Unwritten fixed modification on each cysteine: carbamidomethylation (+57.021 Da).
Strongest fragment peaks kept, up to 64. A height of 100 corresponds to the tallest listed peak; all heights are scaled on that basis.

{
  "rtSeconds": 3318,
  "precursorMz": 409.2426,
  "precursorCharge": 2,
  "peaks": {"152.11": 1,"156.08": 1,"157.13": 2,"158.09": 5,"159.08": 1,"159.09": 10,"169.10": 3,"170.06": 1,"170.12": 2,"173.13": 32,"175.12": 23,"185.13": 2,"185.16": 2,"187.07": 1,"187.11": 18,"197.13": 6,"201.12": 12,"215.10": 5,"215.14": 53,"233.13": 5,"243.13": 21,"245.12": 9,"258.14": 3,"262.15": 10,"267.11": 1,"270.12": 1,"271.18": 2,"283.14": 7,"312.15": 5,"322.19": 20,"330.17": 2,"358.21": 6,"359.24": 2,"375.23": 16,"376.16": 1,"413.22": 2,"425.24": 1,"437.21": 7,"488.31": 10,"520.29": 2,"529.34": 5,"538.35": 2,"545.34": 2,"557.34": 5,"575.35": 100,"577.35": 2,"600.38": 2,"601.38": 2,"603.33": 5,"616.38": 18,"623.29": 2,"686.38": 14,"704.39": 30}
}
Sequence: IESLISR
Probability: 50%
Not ruled out: LESILSR - 50%
The I/L forms fit the peaks equally well.
Precursor neutral mass: 816.471 Da
Peak labels (top candidate):
m/z 158.09: y1-NH3
m/z 173.13: internal-SL-CO
m/z 175.12: y1
m/z 201.12: internal-SL
m/z 215.14: a2
m/z 243.13: b2
m/z 245.12: y2-NH3
m/z 262.15: y2
m/z 312.15: b3-H2O
m/z 330.17: b3
m/z 358.21: y3-NH3
m/z 375.23: y3
m/z 425.24: b4-H2O
m/z 488.31: y4
m/z 557.34: y5-H2O
m/z 575.35: y5
m/z 686.38: y6-H2O
m/z 704.39: y6

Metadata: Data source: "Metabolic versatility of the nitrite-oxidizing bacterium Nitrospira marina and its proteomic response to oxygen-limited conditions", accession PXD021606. Material from Nitrospira marina Nb-295 was analysed. The sample: strain: Nb-295; material: cells. Digestion of the proteins employed trypsin. Spectrometer: Q Exactive.